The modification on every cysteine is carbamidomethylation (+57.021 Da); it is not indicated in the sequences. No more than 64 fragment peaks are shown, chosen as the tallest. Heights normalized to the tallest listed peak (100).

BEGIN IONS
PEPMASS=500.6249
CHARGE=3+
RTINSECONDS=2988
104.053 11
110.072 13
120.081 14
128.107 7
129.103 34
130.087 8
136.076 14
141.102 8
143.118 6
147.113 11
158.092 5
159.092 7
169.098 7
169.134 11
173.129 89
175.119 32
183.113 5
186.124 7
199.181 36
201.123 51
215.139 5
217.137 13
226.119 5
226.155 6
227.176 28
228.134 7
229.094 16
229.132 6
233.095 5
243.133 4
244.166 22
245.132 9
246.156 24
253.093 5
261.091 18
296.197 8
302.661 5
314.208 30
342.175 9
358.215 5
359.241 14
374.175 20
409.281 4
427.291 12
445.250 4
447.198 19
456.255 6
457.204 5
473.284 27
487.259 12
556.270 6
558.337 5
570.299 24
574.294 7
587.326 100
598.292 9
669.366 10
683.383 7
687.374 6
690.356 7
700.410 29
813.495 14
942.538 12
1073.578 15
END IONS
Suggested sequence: TVIIMELINNIAR 0.99
Mods: none
Chemical formula: C66H118N18O19S
Monoisotopic mass: 1498.8541 Da
Bonds covered: 11 of 12
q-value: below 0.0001
Species: Echinococcus multilocularis
Precursor neutral mass: 1498.853 Da
What each peak is: 587.326 y5; 173.129 a2; 201.123 b2; 199.181 internal II-CO; 175.119 y1; 314.208 b3; 700.410 y6; 227.176 internal II; 473.284 y4; 570.299 y5-NH3; 246.156 y2; 374.175 internal IME; 261.091 internal ME; 229.094 internal NN; 1073.578 y9; 359.241 y3; 813.495 y7; 217.137 internal IM-CO; 487.259 internal IIME; 427.291 b4; 942.538 y8; 104.053 imm. M; 669.366 b6-H2O; 342.175 internal INN; 245.132 internal IM; 296.197 b3-H2O; 683.383 y6-NH3; 228.134 internal IN; 456.255 y4-NH3; 229.132 y2-NH3; 687.374 b6; 158.092 y1-NH3; 233.095 internal ME-CO; 358.215 internal IIM; 183.113 b2-H2O; 215.139 internal EL-CO; 558.337 b5; 243.133 internal EL; 409.281 b4-H2O

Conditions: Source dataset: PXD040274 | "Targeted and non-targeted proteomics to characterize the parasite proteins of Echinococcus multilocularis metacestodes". Organism(s): Echinococcus multilocularis. Sample conditions: material: metacestode vesicle tissue; method: nanoLC C18, Q Exactive, data-dependent label-free. The enzyme used for digestion was trypsin. For these spectra the fragmentation method was HCD.